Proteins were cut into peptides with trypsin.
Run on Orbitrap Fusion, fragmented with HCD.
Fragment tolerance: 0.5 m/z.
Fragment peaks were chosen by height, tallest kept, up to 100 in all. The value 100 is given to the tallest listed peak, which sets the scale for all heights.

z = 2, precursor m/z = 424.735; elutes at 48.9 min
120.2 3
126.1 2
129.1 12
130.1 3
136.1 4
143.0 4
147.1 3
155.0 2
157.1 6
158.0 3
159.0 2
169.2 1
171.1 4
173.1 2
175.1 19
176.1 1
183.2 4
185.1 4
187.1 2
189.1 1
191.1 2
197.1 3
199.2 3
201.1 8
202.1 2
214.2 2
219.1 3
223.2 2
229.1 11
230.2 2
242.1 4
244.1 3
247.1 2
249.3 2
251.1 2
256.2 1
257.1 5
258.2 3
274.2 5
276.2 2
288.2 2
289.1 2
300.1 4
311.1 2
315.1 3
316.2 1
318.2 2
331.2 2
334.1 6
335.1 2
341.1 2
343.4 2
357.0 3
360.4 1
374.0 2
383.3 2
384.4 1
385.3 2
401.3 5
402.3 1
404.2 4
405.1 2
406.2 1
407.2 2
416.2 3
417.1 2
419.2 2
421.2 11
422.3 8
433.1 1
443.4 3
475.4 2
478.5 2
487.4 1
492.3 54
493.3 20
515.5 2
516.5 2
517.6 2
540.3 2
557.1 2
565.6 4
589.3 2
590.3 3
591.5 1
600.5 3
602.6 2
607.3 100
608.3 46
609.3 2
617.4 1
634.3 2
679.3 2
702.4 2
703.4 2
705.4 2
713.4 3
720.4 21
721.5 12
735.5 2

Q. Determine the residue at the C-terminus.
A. R, that is, arginine.

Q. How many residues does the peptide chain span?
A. It contains 8 residues.

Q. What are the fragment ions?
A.
175.1,y1 +R
274.2,y2 +V
421.2,y3 +F
492.3,y4 +A
607.3,y5 +D
720.4,y6 +I
129.1,b2 +GA
242.1,b3 +I
157.1,y1-18
257.1,y2-17
404.2,y3-17
589.3,y5-18
590.3,y5-17
702.4,y6-18
214.2,a3
493.3,y4 isotope
608.3,y5 isotope
721.5,y6 isotope

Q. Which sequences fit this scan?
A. GAIDAFVR
Certainty: 0.99
Lower-ranked matches: n/a

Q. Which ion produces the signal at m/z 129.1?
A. m/z 129.1 is labelled b2, which refers to the first 2 residues (GA), charge 1+.

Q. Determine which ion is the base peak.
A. mz=607.3; ion=y5; description=the last 5 residues (DAFVR), charge 1+

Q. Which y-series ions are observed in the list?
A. y1, y2, y3, y4, y5 and y6.

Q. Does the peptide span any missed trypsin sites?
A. Zero missed sites.